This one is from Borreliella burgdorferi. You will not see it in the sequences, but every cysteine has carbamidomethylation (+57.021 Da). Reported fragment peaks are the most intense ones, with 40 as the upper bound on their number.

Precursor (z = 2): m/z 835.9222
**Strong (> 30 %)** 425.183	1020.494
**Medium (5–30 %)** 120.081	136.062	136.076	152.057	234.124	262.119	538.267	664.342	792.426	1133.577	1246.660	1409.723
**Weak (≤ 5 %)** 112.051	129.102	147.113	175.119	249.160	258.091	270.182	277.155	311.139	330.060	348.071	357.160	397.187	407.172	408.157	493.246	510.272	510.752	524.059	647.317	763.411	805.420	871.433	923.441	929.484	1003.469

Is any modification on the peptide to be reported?
None to report.

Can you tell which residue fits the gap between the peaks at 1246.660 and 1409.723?
Subtraction gives 163.063, which matches the residue mass of tyrosine (Y) (163.063).

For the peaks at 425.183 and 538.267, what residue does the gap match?
Observed difference: 113.084. Matching residue: leucine or isoleucine (L/I). Residue mass: 113.084.

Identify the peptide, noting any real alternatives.
#1 NFYILPCVPSGTFR [very high]

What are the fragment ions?
1020.494 -> y9, 425.183 -> b3, 1133.577 -> y10, 136.076 -> Imm-Y, 262.119 -> b2, 1246.660 -> y11, 234.124 -> a2, 664.342 -> y6, 1409.723 -> y12, 538.267 -> b4, 120.081 -> Imm-F, 249.160 -> int YI-CO, 923.441 -> y8, 277.155 -> int YI, 1003.469 -> y9-NH3, 763.411 -> y7, 647.317 -> y6-NH3, 357.160 -> int PCV, 407.172 -> b3-H2O, 510.752 -> y9 2+, 258.091 -> int PC, 408.157 -> b3-NH3, 175.119 -> y1, 397.187 -> a3, 311.139 -> int FY, 510.272 -> a4

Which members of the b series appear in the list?
b2, b3 and b4.